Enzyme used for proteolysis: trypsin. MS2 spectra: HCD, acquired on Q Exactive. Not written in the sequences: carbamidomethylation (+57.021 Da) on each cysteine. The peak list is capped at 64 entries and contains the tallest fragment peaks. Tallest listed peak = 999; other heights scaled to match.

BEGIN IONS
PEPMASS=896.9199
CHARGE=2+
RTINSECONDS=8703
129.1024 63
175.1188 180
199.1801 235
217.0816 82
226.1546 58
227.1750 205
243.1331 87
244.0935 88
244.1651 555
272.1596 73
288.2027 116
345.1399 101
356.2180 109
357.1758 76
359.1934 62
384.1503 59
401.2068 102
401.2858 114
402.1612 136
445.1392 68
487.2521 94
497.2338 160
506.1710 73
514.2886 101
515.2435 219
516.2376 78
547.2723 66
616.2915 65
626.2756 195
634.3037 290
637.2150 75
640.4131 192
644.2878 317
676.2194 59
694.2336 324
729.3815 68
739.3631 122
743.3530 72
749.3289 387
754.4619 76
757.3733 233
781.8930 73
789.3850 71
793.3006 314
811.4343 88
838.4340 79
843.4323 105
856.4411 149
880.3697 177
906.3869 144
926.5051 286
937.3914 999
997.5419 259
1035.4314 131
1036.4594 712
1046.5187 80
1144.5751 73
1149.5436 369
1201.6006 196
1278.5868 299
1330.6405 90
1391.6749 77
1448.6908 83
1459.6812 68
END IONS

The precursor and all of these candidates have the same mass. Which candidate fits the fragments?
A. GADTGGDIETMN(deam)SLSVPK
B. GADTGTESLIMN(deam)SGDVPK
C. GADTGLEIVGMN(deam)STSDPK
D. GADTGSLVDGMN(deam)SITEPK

GADTGLEIVGMN(deam)STSDPK (C). Per candidate, the matched b and y ions number 6 for A, 6 for B, 19 for C and 7 for D.

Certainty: 99%
Fragment ions:
- y1-H2O, 129.1024
- DT internal, 217.0816
- y2-H2O, 226.1546
- LE internal, 243.1331
- b3, 244.0935
- y2, 244.1651
- TGL internal, 272.1596
- b4, 345.1399
- LEI internal, 356.2180
- y3, 359.1934
- b5-H2O, 384.1503
- b5, 402.1612
- a6, 487.2521
- b6-H2O, 497.2338
- b6, 515.2435
- y5, 547.2723
- y6-H2O, 616.2915
- b7-H2O, 626.2756
- y6, 634.3037
- b7, 644.2878
- a8, 729.3815
- b8-H2O, 739.3631
- y7, 749.3289
- b8, 757.3733
- b9-H2O, 838.4340
- b9, 856.4411
- y8, 880.3697
- y9, 937.3914
- y10, 1036.4594
- y11, 1149.5436
- y12, 1278.5868
- y13, 1391.6749
- y14, 1448.6908